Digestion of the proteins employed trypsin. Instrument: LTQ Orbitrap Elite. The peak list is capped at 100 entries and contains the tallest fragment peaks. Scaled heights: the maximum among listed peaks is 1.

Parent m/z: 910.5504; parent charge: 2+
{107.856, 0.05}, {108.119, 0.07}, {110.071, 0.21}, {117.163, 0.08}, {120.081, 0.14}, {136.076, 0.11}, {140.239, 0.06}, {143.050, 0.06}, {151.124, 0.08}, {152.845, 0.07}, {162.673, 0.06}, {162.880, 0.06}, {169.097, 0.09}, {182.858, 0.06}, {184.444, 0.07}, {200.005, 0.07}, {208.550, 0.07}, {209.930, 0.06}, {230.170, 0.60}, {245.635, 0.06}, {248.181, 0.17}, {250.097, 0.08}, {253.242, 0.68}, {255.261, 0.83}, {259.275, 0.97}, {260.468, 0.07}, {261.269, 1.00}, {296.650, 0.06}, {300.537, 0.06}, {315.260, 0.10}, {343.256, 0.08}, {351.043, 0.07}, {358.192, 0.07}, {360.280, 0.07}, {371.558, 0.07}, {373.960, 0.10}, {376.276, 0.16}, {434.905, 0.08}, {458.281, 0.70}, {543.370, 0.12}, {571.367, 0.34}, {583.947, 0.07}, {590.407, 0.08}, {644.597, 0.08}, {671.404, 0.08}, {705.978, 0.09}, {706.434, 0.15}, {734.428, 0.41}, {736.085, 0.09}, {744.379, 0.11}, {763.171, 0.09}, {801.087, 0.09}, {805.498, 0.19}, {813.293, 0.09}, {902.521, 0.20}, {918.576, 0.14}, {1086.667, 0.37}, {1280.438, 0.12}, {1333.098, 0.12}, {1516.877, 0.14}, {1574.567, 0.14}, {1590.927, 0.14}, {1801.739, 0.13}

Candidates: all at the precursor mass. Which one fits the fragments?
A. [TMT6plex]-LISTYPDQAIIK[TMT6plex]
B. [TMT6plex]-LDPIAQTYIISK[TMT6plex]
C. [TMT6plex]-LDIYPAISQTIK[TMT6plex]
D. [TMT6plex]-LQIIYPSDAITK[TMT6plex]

Best fit: C
b and y ion matches: 3 for A, 3 for B, 10 for C and 3 for D.

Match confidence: 99%
Peak labels:
m/z 376.276: y1
m/z 590.407: y3
m/z 805.498: y5
m/z 918.576: y6
m/z 1086.667: y8
m/z 343.256: b1
m/z 458.281: b2
m/z 571.367: b3
m/z 734.428: b4
m/z 902.521: b6
m/z 315.260: a1
m/z 543.370: a3
m/z 706.434: a4
m/z 136.076: immonium Y
m/z 230.170: cleaved tag